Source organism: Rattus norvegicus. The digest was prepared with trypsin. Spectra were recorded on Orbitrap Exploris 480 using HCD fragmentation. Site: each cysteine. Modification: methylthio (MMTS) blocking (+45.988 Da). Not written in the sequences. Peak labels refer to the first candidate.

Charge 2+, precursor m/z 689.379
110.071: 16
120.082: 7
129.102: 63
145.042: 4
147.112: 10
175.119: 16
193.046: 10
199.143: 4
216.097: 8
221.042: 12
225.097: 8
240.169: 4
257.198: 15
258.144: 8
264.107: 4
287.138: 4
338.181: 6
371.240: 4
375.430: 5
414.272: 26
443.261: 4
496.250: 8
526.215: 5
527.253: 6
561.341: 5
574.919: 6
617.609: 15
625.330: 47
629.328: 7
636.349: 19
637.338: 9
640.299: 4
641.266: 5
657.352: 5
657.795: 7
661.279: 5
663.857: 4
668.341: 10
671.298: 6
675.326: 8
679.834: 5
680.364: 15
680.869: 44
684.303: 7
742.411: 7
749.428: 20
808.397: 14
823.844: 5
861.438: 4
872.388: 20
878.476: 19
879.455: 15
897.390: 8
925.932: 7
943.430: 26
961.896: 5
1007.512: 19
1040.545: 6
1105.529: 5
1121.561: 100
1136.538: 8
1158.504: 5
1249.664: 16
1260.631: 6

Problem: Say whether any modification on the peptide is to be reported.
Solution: None.

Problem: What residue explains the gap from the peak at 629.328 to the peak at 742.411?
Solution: The interval measures 113.083 and matches leucine or isoleucine (L/I), residue mass 113.084.

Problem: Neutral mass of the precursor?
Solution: 1376.743 Da, which is the difference m/z − 1.00728 multiplied by 2.

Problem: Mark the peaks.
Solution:
mz,ion
1121.561,y9
625.330,y10 2+
680.869,parent-NH3 2+
749.428,y6
636.349,y5
878.476,y7
1007.512,y8
175.119,y1
1249.664,y10
680.364,parent-H2O 2+
257.198,b2
629.328,b5
742.411,b6
338.181,y2
861.438,y7-NH3
240.169,b2-NH3
371.240,b3

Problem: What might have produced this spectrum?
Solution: KKNEELGQLYR [secure, 99%]

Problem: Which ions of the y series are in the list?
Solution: y1, y2, y5, y6, y7, y8, y9 and y10.